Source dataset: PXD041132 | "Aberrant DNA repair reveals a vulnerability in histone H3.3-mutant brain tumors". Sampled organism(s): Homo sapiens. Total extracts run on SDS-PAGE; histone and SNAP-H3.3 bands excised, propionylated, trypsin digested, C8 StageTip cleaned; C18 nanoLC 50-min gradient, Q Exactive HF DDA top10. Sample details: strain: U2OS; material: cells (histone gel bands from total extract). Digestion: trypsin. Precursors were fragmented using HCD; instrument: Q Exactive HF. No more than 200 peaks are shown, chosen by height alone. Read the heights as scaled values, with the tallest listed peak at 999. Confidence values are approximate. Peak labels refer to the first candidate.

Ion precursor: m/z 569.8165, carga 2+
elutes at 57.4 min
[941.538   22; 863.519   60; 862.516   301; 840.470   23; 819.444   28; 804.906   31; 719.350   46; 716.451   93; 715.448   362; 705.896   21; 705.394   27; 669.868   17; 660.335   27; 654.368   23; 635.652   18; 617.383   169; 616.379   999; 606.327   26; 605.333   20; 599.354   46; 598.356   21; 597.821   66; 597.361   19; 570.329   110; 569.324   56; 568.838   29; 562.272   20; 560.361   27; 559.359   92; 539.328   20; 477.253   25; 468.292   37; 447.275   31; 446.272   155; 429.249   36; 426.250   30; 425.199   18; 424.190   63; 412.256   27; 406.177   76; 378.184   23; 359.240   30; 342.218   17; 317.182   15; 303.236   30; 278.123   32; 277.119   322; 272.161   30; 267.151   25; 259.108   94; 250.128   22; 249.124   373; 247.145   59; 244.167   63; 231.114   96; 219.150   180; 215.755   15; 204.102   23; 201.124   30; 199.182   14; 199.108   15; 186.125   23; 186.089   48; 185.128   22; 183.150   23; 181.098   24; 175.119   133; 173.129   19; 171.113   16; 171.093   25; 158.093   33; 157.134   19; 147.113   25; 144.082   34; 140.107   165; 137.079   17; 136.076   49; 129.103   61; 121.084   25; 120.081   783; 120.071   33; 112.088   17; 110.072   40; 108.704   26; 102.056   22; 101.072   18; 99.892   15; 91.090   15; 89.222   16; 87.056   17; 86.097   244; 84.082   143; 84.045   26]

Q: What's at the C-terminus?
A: R, arginine.

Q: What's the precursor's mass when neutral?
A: 1137.618 Da = 2 × (m/z − 1.00728).

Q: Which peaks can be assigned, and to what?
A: y1 175.119 | y2 359.240 | y3 446.272 | y4 559.359 | y5 616.379 | y6 715.448 | y7 862.516 | b2 277.119 | b3 424.190 | y1-NH3 158.093 | y3-NH3 429.249 | y5-NH3 599.354 | b2-H2O 259.108 | b3-H2O 406.177 | b5-H2O 562.272 | a1 102.056 | a2 249.124 | int GL 171.113 | int LS-CO 173.129 | int LS 201.124 | int FV-CO 219.150 | int SK(prop)-CO 244.167 | int FV 247.145 | int SK(prop) 272.161 | Imm-E-H2O 84.045 | Imm-L/I 86.097 | Imm-R-NH3 112.088 | Imm-F 120.081 | Imm-F isotope 121.084 | a2 isotope 250.128 | b2 isotope 278.123 | y3 isotope 447.275 | y4 isotope 560.361 | y5 isotope 617.383 | y6 isotope 716.451 | y7 isotope 863.519

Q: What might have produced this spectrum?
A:
* EFFVGLSK(prop)R, probability 90%

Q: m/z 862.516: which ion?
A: The ion observed at m/z 862.516 is y7. It represents the last 7 residues (FVGLSKR), charge 1+.

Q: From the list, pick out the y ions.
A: y1, y2, y3, y4, y5, y6 and y7.